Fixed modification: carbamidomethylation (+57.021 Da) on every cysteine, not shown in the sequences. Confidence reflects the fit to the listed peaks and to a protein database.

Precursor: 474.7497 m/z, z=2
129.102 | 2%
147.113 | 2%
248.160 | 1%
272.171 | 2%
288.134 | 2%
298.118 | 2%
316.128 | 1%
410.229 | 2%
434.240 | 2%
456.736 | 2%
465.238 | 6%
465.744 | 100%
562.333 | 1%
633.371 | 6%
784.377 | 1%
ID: EWAKWTK (prob. 99%)
PTMs: none
Molecular formula: C46H65N11O11
Theoretical neutral mass: 947.4865 Da
Precursor mass error: -1.7 ppm
Matched intensity: 93%
Bond coverage: 6 of 6
Precursor neutral mass: 947.485 Da
Assignments:
- y1, 147.113
- y2, 248.160
- y3, 434.240
- y4, 562.333
- y5, 633.371
- y6++, 410.229
- b2, 316.128
- y1-H2O, 129.102
- b2-H2O, 298.118
- b6-H2O, 784.377
- a2, 288.134
- precursor-H2O++, 465.744

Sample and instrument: The sample: run type: standard. Peptides were fragmented with HCD. Sample: chemically synthesised peptides.